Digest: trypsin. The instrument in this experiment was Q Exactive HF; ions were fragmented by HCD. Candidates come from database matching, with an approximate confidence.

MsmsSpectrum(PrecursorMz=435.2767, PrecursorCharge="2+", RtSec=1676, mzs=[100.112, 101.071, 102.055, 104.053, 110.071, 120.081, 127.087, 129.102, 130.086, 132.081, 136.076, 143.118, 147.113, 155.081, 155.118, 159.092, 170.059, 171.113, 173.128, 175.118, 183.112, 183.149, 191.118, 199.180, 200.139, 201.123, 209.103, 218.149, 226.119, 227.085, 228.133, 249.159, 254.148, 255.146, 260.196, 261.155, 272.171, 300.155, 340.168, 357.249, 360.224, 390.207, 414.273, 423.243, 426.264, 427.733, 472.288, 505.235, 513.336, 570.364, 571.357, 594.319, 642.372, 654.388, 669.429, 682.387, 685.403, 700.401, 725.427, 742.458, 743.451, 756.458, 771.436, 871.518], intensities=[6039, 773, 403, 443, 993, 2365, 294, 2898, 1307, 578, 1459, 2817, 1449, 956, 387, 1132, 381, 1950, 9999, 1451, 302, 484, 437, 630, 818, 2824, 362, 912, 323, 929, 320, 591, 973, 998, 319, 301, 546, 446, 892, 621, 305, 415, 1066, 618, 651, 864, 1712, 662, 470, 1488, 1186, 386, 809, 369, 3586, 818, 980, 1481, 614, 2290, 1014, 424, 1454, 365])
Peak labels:
m/z 147.113: y1 +K
m/z 260.196: y2 +L
m/z 357.249: y3 +P
m/z 414.273: y4 +G
m/z 513.336: y5 +V
m/z 570.364: y6 +G
m/z 669.429: y7 +V
m/z 201.123: b2 +TV
m/z 129.102: y1-H2O
m/z 130.086: y1-NH3
m/z 183.112: b2-H2O
m/z 173.128: a2
m/z 254.148: int(VGP)
Matches:
* TVVGVGPLK (99%)
Modifications: none
Formula: C40H72N10O11
Explained intensity: 36%
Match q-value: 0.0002
Order not shown by the fragments: T1-V2